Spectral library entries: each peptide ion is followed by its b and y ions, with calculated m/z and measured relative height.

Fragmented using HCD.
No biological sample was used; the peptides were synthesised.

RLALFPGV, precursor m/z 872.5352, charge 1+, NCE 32
```
• 175.108[23] <y2>
• 270.192[138] <b2>
• 272.160[999] <y3>
• 341.230[184] <b3>
• 419.229[436] <y4>
• 454.314[379] <b4>
• 601.382[999] <b5>
• 698.435[69] <b6>
• 716.434[46] <y7>
• 755.456[184] <b7>
```

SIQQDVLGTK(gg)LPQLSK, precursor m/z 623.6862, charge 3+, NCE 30
```
• 147.113[80] <y1>
• 201.123[350] <b2>
• 234.145[170] <y2>
• 286.674[30] <y5²⁺>
• 329.182[90] <b3>
• 347.229[120] <y3>
• 464.285[70] <y7²⁺>
• 475.287[30] <y4>
• 514.809[80] <y8²⁺>
• 543.319[120] <y9²⁺>
• 572.340[999] <y5>
• 599.861[160] <y10²⁺>
• 649.396[40] <y11²⁺>
• 671.336[30] <b6>
• 685.424[300] <y6>
• 706.909[70] <y12²⁺>
• 761.915[100] <b13²⁺>
• 770.938[80] <y13²⁺>
• 818.457[20] <b14²⁺>
• 834.968[150] <y14²⁺>
• 927.562[120] <y7>
• 1028.610[70] <y8>
• 1085.631[380] <y9>
• 1198.715[150] <y10>
• 1297.784[30] <y11>
• 1412.811[50] <y12>
```

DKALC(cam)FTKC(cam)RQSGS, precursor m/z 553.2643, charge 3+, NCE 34
```
• 106.050[160] <y1>
• 163.071[40] <y2>
• 244.129[140] <b2>
• 315.166[130] <b3>
• 411.698[70] <y7²⁺>
• 418.702[20] <b7²⁺>
• 428.250[40] <b4>
• 462.222[70] <y8²⁺>
• 534.263[90] <y5>
• 535.756[100] <y9²⁺>
• 588.281[50] <b5>
• 615.771[390] <y10²⁺>
• 640.816[20] <b10²⁺>
• 672.313[380] <y11²⁺>
• 694.294[340] <y6>
• 707.832[999] <y12²⁺>
• 735.349[40] <b6>
• 776.872[40] <b13²⁺>
• 822.389[180] <y7>
• 923.436[180] <y8>
• 1070.505[120] <y9>
• 1230.535[50] <y10>
```

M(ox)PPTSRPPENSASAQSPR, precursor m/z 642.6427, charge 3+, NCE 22
```
• 245.095[110] <b2>
• 487.262[20] <y4>
• 558.299[10] <y5>
• 605.780[10] <b11²⁺>
• 620.799[30] <y12²⁺>
• 641.298[50] <b12²⁺>
• 645.331[80] <y6>
• 698.850[10] <y13²⁺>
• 716.369[20] <y7>
• 742.366[60] <y14²⁺>
• 792.890[90] <y15²⁺>
• 803.401[20] <y8>
• 841.416[999] <y16²⁺>
• 889.943[120] <y17²⁺>
```

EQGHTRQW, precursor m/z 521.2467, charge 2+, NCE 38
```
• 205.097[80] <y1>
• 258.108[60] <b2>
• 355.172[220] <b6²⁺>
• 364.185[190] <y5²⁺>
• 392.696[160] <y6²⁺>
• 419.202[210] <b7²⁺>
• 489.257[230] <y3>
• 590.305[789] <y4>
• 709.338[160] <b6>
• 727.363[280] <y5>
• 784.385[999] <y6>
• 837.396[50] <b7>
```

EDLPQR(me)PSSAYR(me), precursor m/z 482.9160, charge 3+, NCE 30
```
• 189.135[30] <y1>
• 245.077[80] <b2>
• 432.738[80] <y7²⁺>
• 496.767[180] <y8²⁺>
• 545.294[999] <y9²⁺>
• 601.836[120] <y10²⁺>
• 659.349[50] <y11²⁺>
• 694.352[70] <y6>
```

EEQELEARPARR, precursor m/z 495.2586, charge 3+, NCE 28
```
• 175.119[110] <y1>
• 250.159[30] <y4²⁺>
• 259.092[110] <b2>
• 328.209[30] <y5²⁺>
• 363.728[290] <y6²⁺>
• 387.151[30] <b3>
• 428.249[410] <y7²⁺>
• 484.791[689] <y8²⁺>
• 499.310[70] <y4>
• 516.194[20] <b4>
• 549.312[829] <y9²⁺>
• 613.342[999] <y10²⁺>
• 655.328[30] <b11²⁺>
• 677.863[110] <y11²⁺>
```

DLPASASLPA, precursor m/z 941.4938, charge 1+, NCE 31
```
• 187.108[630] <y2>
• 229.118[205] <b2>
• 300.192[110] <y3>
• 326.171[356] <b3>
• 397.208[657] <b4>
• 484.240[356] <b5>
• 555.277[192] <b6>
• 642.309[999] <b7>
• 755.393[370] <b8>
```

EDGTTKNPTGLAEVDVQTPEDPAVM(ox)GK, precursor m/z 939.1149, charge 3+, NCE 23
```
• 351.170[182] <y3>
• 480.229[182] <y9²⁺>
• 593.291[91] <b12²⁺>
• 618.328[272] <y6>
• 657.812[272] <b13²⁺>
• 733.355[91] <y7>
• 764.860[272] <b15²⁺>
• 814.394[91] <b16²⁺>
• 928.947[182] <b18²⁺>
• 959.450[999] <y9>
• 1060.498[454] <y10>
• 1188.557[182] <y11>
• 1402.652[91] <y13>
```

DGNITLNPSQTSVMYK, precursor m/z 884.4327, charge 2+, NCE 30
```
• 147.113[80] <y1>
• 173.056[90] <b2>
• 287.099[679] <b3>
• 310.176[130] <y2>
• 400.183[110] <b4>
• 441.217[150] <y3>
• 501.230[140] <b5>
• 520.758[20] <y9²⁺>
• 540.285[100] <y4>
• 614.314[60] <b6>
• 627.317[110] <y5>
• 728.357[200] <b7>
• 856.423[50] <y7>
• 943.455[60] <y8>
• 1040.501[999] <b10>
• 1154.551[420] <y10>
• 1267.635[170] <y11>
• 1368.683[270] <y12>
```